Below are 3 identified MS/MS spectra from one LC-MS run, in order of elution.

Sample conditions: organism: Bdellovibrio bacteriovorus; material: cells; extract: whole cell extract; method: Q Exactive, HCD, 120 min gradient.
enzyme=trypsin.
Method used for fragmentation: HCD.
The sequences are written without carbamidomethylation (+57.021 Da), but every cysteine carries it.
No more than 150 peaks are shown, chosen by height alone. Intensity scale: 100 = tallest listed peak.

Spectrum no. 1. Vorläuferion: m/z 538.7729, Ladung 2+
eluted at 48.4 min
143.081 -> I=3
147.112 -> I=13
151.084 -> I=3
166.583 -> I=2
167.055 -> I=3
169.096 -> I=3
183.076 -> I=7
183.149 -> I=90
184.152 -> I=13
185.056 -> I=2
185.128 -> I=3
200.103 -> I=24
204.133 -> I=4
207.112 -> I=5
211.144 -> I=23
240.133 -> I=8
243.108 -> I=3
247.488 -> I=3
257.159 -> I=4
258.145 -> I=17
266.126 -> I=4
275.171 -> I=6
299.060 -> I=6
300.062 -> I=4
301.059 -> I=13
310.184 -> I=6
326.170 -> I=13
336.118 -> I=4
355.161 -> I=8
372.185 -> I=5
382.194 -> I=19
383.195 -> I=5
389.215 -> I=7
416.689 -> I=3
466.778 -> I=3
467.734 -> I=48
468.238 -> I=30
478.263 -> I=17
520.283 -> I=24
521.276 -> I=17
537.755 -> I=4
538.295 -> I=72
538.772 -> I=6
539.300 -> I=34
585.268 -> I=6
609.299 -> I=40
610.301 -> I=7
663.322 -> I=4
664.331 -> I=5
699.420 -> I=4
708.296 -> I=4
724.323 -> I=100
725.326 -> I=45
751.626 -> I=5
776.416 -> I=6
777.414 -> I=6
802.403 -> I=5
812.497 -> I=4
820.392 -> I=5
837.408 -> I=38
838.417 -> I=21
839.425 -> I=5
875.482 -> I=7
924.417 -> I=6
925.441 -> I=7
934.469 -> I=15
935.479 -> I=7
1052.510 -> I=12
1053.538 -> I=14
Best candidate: AAPIDGYNQK
Confidence: 99%
Formula: C47H73N13O16
Mass error: +1.3 ppm
Taxon: Bdellovibrio bacteriovorus
Annotation: b2 143.081, y1 147.112, AP internal 169.096, PI-CO internal 183.149, PI-CO internal isotope 184.152, PI internal 211.144, b3 240.133, NQ internal 243.108, y2-H2O 257.159, y2-NH3 258.145, y2 275.171, PID internal 326.170, DGY internal 336.118, y3-NH3 372.185, PIDG internal 383.195, y3 389.215, y8++ 467.734, y8++ isotope 468.238, precursor++ 538.772, y5 609.299, y5 isotope 610.301, y6 724.323, y6 isotope 725.326, y7 837.408, y7 isotope 838.417, y7 2nd isotope 839.425, y8 934.469, y8 isotope 935.479

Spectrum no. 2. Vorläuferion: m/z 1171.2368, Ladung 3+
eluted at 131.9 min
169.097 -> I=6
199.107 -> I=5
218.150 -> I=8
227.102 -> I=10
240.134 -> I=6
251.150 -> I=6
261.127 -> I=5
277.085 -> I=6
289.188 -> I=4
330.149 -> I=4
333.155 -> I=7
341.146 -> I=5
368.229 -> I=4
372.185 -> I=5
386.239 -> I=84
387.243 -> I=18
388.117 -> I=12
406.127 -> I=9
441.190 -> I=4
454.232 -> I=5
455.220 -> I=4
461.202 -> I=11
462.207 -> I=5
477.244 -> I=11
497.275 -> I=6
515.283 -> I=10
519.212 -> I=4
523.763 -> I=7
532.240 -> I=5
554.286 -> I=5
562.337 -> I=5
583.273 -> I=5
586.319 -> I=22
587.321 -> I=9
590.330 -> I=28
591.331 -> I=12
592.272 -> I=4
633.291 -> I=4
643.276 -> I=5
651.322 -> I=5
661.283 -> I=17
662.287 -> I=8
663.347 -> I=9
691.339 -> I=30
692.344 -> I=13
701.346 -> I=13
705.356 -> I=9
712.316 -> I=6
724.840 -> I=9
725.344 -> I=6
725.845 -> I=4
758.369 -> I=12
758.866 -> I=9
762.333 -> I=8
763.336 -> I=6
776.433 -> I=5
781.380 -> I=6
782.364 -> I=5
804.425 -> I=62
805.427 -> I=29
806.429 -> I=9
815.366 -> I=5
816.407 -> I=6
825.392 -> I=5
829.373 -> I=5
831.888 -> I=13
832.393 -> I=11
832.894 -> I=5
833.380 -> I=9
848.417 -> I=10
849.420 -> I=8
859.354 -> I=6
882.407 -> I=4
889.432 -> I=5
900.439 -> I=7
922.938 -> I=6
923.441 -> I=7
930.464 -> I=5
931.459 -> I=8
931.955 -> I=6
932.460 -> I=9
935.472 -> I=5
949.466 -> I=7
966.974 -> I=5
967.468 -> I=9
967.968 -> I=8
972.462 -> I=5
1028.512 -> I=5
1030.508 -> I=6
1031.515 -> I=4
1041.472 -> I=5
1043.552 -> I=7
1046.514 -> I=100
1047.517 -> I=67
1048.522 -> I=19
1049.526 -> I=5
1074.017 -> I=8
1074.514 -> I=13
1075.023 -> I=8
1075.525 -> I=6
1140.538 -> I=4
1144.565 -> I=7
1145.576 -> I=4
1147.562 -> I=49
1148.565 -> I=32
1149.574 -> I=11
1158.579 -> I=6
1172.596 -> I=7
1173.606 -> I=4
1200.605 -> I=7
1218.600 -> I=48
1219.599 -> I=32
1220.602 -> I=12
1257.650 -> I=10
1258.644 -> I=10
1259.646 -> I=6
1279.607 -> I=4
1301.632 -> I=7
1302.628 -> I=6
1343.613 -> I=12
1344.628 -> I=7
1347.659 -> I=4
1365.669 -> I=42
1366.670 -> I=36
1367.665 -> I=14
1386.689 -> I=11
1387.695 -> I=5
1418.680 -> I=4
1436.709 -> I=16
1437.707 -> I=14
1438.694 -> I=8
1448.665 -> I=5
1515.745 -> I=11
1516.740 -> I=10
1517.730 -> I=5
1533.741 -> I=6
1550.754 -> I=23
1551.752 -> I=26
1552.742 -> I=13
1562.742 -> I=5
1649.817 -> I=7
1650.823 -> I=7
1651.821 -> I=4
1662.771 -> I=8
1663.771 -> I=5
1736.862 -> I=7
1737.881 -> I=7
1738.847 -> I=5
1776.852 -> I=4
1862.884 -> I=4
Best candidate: VDPELHIPENIEEM[Oxidation]LSVNAFATPTFDAEPAAK
Confidence: 99%
Formula: C156H239N37O53S
Mass error: +0.6 ppm
Taxon: Bdellovibrio bacteriovorus
Annotation: PA internal 169.097, TP internal 199.107, y2 218.150, PE internal 227.102, PAA internal 240.134, LH internal 251.150, M[Oxidation]L internal 261.127, EM[Oxidation] internal 277.085, y3 289.188, NAF internal 333.155, PEN internal 341.146, y4-H2O 368.229, SVNA internal 372.185, y4 386.239, y4 isotope 387.243, EEM[Oxidation]-H2O internal 388.117, EEM[Oxidation] internal 406.127, IPEN internal 454.232, PTFD internal 461.202, PTFD internal isotope 462.207, PELH internal 477.244, y5-H2O 497.275, y5 515.283, IEEM[Oxidation] internal 519.212, y10++ 523.763, PTFDA internal 532.240, b5 554.286, PENIE internal 583.273, y6 586.319, y6 isotope 587.321, PELHI internal 590.330, PELHI internal isotope 591.331, PTFDAE internal 661.283, PTFDAE internal isotope 662.287, a6 663.347, b6 691.339, b6 isotope 692.344, y7 701.346, PENIEE internal 712.316, b13++ 758.369, b13++ isotope 758.866, a7 776.433, b7 804.425, b7 isotope 805.427, b7 2nd isotope 806.429, y16-H2O++ 816.407, b14++ 831.888, b14++ isotope 832.393, b14++ 2nd isotope 832.894, y8 848.417, y8 isotope 849.420, b16-H2O++ 922.938, b16-H2O++ isotope 923.441, y9-H2O 931.459, y9-H2O isotope 932.460, y9 949.466, y10-H2O 1028.512, y10 1046.514, y10 isotope 1047.517, y10 2nd isotope 1048.522, y10 3rd isotope 1049.526, b19++ 1074.017, b19++ isotope 1074.514, b19++ 2nd isotope 1075.023, b19++ 3rd isotope 1075.525, b10 1144.565, b10 isotope 1145.576, y11 1147.562, y11 isotope 1148.565, y11 2nd isotope 1149.574, y12 1218.600, y12 isotope 1219.599, y12 2nd isotope 1220.602, b11 1257.650, b11 isotope 1258.644, b11 2nd isotope 1259.646, y13-H2O 1347.659, y13 1365.669, y13 isotope 1366.670, y13 2nd isotope 1367.665, b12 1386.689, b12 isotope 1387.695, y14 1436.709, y14 isotope 1437.707, b13 1515.745, b13 isotope 1516.740, b13 2nd isotope 1517.730, y15 1550.754, y15 isotope 1551.752, y16 1649.817, y16 isotope 1650.823, y16 2nd isotope 1651.821, b14 1662.771, b14 isotope 1663.771, y17 1736.862, b16 1862.884

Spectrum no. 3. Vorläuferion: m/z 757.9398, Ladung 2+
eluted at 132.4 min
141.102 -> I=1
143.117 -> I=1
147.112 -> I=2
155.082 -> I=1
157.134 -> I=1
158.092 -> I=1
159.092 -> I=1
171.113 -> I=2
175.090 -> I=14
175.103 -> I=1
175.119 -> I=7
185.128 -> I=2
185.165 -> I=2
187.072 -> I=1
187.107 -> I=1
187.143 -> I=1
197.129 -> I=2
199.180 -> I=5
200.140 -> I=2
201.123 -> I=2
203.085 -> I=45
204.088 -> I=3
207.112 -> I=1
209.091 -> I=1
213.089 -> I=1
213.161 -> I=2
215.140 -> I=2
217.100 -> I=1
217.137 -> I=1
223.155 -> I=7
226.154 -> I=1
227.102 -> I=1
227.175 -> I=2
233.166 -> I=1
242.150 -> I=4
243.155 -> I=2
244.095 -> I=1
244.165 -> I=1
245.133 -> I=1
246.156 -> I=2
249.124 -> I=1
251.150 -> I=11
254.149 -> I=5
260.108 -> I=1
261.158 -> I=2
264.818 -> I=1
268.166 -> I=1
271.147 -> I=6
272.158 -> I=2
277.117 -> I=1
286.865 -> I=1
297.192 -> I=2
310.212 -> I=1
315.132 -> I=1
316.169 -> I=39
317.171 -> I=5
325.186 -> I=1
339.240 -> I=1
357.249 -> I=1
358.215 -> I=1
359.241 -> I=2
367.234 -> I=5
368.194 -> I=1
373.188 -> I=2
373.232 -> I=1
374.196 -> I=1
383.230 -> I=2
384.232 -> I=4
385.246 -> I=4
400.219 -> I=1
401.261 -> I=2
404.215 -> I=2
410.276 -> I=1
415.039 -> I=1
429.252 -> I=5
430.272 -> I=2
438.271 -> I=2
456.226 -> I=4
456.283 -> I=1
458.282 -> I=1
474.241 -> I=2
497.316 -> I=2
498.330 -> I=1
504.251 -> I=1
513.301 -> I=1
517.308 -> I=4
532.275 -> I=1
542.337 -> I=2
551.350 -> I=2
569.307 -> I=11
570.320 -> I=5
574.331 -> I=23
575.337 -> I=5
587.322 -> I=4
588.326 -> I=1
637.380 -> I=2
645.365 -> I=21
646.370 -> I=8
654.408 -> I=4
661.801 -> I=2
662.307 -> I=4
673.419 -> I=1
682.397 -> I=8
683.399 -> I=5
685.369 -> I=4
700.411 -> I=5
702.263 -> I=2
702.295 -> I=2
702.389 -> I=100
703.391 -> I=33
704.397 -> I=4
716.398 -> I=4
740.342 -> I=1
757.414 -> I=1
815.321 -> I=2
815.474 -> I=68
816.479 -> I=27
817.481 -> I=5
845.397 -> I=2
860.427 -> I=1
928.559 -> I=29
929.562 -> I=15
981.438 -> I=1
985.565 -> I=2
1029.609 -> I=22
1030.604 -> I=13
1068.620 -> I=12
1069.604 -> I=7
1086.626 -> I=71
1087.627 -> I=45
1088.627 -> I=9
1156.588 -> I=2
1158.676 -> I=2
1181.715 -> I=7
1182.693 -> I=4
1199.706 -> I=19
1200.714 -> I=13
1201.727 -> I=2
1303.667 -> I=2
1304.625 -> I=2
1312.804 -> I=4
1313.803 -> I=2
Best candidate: AMLLGTLLGAGSALAR
Confidence: 99%
Formula: C66H119N19O19S
Mass error: +0.0 ppm
Taxon: Bdellovibrio bacteriovorus
Annotation: LG-CO internal 143.117, AL-CO internal 157.134, y1-NH3 158.092, LG internal 171.113, a2 175.090, y1 175.119, AL internal 185.128, TL-CO internal 187.143, TL-H2O internal 197.129, LL-CO internal 199.180, b2 203.085, b2 isotope 204.088, TL internal 215.140, ML-CO internal 217.137, LL internal 227.175, LGA internal 242.150, ML internal 245.133, y2 246.156, LGT-H2O internal 254.149, LGT internal 272.158, b3 316.169, b3 isotope 317.171, MLL internal 358.215, y3 359.241, LLGT internal 385.246, a4 401.261, b4 429.252, y4 430.272, y5 517.308, b6-H2O 569.307, y6 574.331, y6 isotope 575.337, b6 587.322, b6 isotope 588.326, y7 645.365, y7 isotope 646.370, b7-H2O 682.397, b7-H2O isotope 683.399, y8-NH3 685.369, b7 700.411, y8 702.389, y8 isotope 703.391, y8 2nd isotope 704.397, y9 815.474, y9 isotope 816.479, y9 2nd isotope 817.481, y10 928.559, y10 isotope 929.562, y11 1029.609, y11 isotope 1030.604, y12-H2O 1068.620, y12-NH3 1069.604, y12 1086.626, y12 isotope 1087.627, y12 2nd isotope 1088.627, y13-NH3 1182.693, y13 1199.706, y13 isotope 1200.714, y13 2nd isotope 1201.727, y14 1312.804, y14 isotope 1313.803